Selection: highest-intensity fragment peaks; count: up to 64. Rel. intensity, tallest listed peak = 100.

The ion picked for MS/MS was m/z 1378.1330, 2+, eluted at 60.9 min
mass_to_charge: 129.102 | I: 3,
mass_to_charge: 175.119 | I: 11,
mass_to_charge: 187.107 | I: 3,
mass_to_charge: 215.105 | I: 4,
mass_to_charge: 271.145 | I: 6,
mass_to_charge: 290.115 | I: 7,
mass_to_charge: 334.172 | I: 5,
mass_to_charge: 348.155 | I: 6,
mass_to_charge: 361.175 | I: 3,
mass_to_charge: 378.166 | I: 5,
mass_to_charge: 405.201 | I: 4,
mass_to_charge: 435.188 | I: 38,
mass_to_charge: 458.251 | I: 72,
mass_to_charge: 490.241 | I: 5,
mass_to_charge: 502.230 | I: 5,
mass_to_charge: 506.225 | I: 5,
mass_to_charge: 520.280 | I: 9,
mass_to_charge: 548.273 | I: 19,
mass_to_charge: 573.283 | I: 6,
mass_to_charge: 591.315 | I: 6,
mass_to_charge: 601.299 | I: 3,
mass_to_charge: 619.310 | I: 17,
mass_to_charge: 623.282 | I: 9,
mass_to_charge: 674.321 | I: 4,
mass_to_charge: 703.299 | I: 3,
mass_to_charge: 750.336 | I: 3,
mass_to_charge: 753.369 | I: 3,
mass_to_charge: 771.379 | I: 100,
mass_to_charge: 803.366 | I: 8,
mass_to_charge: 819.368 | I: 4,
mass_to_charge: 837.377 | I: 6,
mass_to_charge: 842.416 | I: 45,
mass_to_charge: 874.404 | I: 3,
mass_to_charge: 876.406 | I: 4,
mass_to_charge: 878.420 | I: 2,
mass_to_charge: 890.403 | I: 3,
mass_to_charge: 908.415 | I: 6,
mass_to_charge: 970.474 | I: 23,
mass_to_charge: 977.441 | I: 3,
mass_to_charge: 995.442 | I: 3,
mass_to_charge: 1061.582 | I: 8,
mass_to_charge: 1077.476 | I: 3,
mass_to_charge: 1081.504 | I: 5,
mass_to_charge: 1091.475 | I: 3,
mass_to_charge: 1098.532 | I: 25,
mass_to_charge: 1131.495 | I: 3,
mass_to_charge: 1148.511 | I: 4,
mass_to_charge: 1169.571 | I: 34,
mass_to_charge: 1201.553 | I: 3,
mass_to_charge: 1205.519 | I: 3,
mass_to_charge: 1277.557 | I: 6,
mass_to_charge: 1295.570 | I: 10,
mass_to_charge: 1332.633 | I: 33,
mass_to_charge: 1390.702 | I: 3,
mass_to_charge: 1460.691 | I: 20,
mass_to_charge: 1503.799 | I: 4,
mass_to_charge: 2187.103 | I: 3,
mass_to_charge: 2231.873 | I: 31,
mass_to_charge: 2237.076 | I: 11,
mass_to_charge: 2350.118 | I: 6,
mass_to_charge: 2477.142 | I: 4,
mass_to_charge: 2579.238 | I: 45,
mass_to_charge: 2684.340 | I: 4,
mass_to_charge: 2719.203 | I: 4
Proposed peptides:
1. DVYGIAW(diox)ASNWQYAQQAPTDPWR - 90%
Chemical formula: C126H171N33O38
Share of listed intensity explained: 71%
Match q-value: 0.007
Observed mass: 2754.251 Da
Stretches of unproven order: D1-V2, N10-W11, P21-W22
Identified fragments:
- y1, 175.119
- a2, 187.107
- b2, 215.105
- int. AW(diox), 290.115
- b3, 378.166
- b4, 435.188
- y3, 458.251
- a5, 520.280
- b5, 548.273
- y4, 573.283
- a6, 591.315
- b6-18, 601.299
- b6, 619.310
- y5, 674.321
- y6-18, 753.369
- y6, 771.379
- b7-18, 819.368
- b7, 837.377
- y7, 842.416
- b8-18, 890.403
- b8, 908.415
- y8, 970.474
- b9-18, 977.441
- b9, 995.442
- y9-17, 1081.504
- b10-18, 1091.475
- y9, 1098.532
- y10, 1169.571
- b11-18, 1277.557
- b11, 1295.570
- y11, 1332.633
- y12, 1460.691

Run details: Cleavage enzyme: trypsin.